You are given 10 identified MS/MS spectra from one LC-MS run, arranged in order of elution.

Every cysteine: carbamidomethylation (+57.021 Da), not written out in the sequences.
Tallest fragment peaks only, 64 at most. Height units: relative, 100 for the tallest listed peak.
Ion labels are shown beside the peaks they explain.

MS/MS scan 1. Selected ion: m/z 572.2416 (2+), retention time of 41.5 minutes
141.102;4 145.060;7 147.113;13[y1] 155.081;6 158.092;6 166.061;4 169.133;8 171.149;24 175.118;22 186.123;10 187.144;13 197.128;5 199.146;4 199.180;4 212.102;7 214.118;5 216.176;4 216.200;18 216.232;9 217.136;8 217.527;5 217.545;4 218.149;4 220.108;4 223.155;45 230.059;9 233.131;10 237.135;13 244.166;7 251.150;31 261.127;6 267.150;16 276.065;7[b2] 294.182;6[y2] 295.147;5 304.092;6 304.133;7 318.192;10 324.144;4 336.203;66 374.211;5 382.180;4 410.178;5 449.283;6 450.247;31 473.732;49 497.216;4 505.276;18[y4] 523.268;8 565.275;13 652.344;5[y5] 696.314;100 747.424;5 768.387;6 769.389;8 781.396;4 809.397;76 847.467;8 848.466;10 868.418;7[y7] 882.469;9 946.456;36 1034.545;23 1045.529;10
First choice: CDSEFPNFK - 90%
Cleavages seen: 5 of 8 | From protein: Replication protein A subunit (RPA1, Q0VCV0)

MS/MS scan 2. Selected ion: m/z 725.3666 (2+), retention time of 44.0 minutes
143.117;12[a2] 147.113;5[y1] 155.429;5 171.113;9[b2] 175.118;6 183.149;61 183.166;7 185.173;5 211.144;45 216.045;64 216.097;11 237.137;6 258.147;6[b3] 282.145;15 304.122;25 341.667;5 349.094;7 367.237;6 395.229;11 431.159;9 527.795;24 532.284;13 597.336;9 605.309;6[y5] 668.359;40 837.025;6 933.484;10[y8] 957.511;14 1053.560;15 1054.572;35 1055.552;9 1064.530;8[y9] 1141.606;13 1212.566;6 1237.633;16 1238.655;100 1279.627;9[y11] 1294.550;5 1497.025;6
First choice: VASQMNTLEESIK - 90%
Cleavages seen: 6 of 12 | From protein: Olfactomedin like 2A (OLFML2A, A0A3Q1M5N9)

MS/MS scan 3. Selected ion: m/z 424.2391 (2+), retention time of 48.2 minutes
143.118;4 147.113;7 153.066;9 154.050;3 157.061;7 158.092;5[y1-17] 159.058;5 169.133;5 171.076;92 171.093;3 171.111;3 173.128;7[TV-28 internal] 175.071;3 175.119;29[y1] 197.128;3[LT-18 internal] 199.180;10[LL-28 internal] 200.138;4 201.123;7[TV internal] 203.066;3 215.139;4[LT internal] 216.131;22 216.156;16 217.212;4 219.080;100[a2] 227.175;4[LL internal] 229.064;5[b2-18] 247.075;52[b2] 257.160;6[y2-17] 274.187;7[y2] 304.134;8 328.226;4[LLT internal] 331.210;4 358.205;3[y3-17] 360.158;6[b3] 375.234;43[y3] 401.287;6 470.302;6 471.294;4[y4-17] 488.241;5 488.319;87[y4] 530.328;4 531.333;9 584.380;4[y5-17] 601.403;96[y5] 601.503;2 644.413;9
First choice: DMLLTVR - 99%
Cleavages seen: 5 of 6 | From protein: Fibulin-1 (FBLN1, A0AAA9TLZ1)

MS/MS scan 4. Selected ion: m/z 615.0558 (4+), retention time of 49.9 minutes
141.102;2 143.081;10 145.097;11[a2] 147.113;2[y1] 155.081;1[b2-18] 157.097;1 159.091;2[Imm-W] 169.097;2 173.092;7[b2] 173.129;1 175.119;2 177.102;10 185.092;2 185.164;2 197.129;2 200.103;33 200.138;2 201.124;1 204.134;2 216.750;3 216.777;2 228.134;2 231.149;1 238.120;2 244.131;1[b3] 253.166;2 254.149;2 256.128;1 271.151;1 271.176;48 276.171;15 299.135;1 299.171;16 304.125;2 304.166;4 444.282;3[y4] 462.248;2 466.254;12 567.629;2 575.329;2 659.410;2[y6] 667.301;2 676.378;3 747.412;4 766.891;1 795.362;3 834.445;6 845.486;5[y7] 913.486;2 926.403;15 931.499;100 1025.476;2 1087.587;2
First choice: TAADCGAVQHCLQTVWSKPTVK - 90%
Cleavages seen: 6 of 21 | From protein: Prosaposin (PSAP, P26779)

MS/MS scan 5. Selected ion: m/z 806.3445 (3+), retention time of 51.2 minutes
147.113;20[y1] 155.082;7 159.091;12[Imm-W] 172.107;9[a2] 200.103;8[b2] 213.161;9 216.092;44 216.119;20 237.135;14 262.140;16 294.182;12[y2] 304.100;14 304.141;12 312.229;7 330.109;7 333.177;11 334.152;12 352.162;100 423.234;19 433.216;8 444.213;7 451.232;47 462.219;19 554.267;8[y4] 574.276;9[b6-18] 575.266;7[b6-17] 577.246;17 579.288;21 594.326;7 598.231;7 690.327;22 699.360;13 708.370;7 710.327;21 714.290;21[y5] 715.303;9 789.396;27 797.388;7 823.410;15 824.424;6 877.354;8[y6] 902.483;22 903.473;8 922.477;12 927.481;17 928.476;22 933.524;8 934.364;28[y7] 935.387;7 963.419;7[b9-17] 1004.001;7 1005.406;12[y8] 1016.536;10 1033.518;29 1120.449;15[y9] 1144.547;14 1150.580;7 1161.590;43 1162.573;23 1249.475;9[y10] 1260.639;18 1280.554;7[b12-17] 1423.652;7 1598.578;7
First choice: QAASPHWTTSTEDAGYCMEFK - 99%
Cleavages seen: 10 of 20 | From protein: Somatomedin-B and thrombospondin type-1 domain-containing protein (SBSPON, Q32L50)
Probable co-eluting peptide: VDHVQMIVLDEADK, charge 2, m/z 806.41; its peaks: y2 262.140, y3 333.177, b3 352.162, b4 451.232, y4 462.219, y5 577.246, b5 579.288, y6 690.327, b6 710.327, y7 789.396, b7 823.410, y8 902.483, b8 922.477, y9 1033.518, y11 1260.639

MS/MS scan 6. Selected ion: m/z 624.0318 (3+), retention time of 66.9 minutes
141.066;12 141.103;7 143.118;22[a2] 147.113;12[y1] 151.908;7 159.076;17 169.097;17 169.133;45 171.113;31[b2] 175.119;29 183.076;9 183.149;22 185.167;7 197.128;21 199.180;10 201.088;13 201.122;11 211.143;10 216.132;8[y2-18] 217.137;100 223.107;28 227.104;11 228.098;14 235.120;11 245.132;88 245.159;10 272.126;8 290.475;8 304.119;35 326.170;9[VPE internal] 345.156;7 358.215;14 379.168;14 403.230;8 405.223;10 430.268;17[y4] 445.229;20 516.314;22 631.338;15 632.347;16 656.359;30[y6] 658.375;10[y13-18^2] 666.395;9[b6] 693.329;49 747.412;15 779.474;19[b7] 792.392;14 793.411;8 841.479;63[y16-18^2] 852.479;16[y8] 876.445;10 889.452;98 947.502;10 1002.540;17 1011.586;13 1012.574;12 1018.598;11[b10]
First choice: GLRPLELPAAPVPEPVSK - 90%
Cleavages seen: 7 of 17 | From protein: Spindlin interactor and repressor of chromatin binding (SPINDOC, A0AAA9TQY3)

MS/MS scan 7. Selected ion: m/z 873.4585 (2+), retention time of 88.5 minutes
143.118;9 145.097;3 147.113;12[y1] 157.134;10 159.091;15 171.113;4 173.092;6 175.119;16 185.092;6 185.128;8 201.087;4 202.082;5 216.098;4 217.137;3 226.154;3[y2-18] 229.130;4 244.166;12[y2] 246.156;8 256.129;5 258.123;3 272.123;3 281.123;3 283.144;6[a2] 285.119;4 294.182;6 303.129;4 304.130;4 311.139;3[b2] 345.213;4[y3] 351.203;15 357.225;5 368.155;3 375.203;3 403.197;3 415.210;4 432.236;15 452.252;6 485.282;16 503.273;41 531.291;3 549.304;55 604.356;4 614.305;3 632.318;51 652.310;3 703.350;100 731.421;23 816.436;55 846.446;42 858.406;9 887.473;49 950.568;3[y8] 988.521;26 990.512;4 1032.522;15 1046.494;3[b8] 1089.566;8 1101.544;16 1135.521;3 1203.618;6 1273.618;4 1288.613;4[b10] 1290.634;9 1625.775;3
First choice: FYEDLQHLLEITPK - 90%
Cleavages seen: 7 of 13

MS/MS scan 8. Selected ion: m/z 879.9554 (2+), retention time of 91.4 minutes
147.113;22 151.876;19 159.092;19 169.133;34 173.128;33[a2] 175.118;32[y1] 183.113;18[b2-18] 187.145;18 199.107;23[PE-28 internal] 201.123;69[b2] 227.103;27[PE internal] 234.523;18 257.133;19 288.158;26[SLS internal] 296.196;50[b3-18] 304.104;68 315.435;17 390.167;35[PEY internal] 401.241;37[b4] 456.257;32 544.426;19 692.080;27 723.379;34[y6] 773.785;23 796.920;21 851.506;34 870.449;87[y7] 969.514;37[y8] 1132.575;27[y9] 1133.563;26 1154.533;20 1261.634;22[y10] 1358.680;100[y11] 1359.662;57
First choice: ISLSPEYVFSVNTFR - 99%
Cleavages seen: 8 of 14 | From protein: Collagen alpha-3(VI) chain (COL6A3, E1BB91)

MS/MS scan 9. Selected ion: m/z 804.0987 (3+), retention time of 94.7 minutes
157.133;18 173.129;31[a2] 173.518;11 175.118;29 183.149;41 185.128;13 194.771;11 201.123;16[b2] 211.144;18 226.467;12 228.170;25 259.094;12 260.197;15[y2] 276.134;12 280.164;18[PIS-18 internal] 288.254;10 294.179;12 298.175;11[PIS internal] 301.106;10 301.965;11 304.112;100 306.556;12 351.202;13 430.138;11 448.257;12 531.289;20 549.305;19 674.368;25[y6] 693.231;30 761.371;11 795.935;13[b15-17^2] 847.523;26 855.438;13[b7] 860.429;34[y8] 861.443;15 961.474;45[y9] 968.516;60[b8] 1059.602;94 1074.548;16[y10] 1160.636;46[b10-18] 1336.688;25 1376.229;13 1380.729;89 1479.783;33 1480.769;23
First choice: TVEFQHIIPISAITGEGIDELK - 90%
Cleavages seen: 8 of 21 | From protein: GTP-binding protein 10 (GTPBP10, Q3MHG6)

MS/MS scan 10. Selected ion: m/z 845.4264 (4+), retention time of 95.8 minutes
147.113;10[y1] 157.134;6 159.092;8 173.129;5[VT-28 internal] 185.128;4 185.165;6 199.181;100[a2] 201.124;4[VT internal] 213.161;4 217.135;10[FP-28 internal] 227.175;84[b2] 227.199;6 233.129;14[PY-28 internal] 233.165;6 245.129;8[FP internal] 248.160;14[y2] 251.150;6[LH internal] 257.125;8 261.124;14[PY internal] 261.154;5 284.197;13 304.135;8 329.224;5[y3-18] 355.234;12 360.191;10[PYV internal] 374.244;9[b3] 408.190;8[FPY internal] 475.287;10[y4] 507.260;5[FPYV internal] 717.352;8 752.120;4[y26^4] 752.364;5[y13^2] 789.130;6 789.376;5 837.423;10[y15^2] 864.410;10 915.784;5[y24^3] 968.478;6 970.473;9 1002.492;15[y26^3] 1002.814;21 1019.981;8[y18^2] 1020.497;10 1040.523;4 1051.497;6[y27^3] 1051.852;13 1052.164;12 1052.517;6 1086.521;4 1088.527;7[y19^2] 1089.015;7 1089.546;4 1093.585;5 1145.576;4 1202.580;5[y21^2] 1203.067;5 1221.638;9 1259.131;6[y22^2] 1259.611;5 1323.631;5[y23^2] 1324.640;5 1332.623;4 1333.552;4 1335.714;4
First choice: LIFPYVELDLHSYDLGIENRDATNDQVTK - 90%
Cleavages seen: 13 of 28 | From protein: Isocitrate dehydrogenase [NADP] cytoplasmic (IDH1, Q9XSG3)
Probable co-eluting peptide: ALVALGAVDTALYAVGGK, charge 2, m/z 844.98; its peaks: b2 185.128, y3 261.154, b3 284.197, b4 355.234, y11 1093.585

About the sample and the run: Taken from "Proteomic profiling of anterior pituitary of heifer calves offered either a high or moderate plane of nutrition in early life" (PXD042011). The sample originates from Bos taurus. Frozen pituitary tissue was bead-homogenised and the protein extracted, then digested with the PreOmics iST kit. Label-free LC-MS/MS used an M-Class UPLC coupled to a Q Exactive HF-X in random order. Proteins were quantified with MaxQuant. The sample: material: anterior pituitary; time: 21 weeks of age. Peptides were produced with trypsin as the protease. Fragmentation technique: HCD.